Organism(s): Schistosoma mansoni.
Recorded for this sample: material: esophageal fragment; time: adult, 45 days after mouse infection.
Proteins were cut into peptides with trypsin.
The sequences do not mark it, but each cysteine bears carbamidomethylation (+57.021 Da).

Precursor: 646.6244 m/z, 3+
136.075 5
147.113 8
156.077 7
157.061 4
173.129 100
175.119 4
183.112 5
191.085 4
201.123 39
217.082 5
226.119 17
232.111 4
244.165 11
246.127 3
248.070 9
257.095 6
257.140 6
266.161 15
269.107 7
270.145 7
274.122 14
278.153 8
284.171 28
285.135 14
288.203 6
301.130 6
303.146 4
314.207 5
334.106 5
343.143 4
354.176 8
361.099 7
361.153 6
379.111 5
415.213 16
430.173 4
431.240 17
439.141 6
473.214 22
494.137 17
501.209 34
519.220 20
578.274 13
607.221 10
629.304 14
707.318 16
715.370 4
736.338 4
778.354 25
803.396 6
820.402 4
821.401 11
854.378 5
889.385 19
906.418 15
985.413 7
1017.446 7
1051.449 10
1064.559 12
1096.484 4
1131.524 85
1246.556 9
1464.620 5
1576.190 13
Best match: TVLCSMDPQQAEYHMK (confidence 0.99)
Modified residues: only the fixed ones; Chemical formula: C81H128N22O27S3; Calculated mass: 1936.8481 Da; Intensity explained: 64%; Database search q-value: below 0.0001; Protein: Hsp90 chaperone protein kinase-targeting subunit (G4LZY4)
Peak identities:
136.075 → imm(Y)
147.113 → y1
173.129 → a2
183.112 → b2-H2O
201.123 → b2
226.119 → int(PQ)
246.127 → int(LC-CO)
248.070 → int(CS)
269.107 → int(HM)
274.122 → int(LC)
278.153 → y2
301.130 → int(YH)
314.207 → b3
334.106 → int(SMD)
343.143 → int(LCS-H2O)
354.176 → int(PQQ)
361.099 → int(CSM-H2O)
361.153 → int(LCS)
379.111 → int(CSM)
415.213 → y3
430.173 → int(EYH)
494.137 → int(CSMD)
501.209 → int(AEYH)
578.274 → y4
707.318 → y5
778.354 → y6
889.385 → y7-NH3
906.418 → y7
1017.446 → y8-NH3
1131.524 → y9
1246.556 → y10
1464.620 → y12